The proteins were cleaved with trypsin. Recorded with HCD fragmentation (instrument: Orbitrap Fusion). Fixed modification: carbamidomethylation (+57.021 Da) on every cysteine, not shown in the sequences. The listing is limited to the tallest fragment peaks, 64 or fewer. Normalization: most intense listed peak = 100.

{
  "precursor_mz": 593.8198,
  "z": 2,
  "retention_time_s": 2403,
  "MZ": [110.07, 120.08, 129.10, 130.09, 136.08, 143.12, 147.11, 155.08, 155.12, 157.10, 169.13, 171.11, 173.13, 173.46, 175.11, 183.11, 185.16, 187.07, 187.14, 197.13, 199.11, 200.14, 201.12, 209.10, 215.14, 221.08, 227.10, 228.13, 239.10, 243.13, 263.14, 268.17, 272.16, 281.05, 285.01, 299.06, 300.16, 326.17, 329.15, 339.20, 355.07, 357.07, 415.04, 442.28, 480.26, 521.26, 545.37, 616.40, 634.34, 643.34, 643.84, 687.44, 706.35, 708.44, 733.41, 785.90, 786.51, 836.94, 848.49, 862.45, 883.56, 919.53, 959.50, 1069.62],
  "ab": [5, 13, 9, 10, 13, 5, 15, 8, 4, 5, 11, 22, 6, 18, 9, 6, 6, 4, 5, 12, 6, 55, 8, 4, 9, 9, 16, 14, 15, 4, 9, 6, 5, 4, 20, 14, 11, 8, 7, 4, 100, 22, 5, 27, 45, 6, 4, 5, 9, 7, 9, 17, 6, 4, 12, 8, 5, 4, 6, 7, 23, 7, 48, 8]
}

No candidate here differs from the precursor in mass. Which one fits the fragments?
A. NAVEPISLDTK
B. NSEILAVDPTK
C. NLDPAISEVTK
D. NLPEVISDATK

Final answer: D, NLPEVISDATK.

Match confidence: very high, 99%
What each peak is: {"y1": 147.11, "y5": 521.26, "y6": 634.34, "y7": 733.41, "y8": 862.45, "y9": 959.50, "y9^2+": 480.26, "b2": 228.13, "y1-H2O": 129.10, "y1-NH3": 130.09, "a2": 200.14, "int(PEV)": 326.17}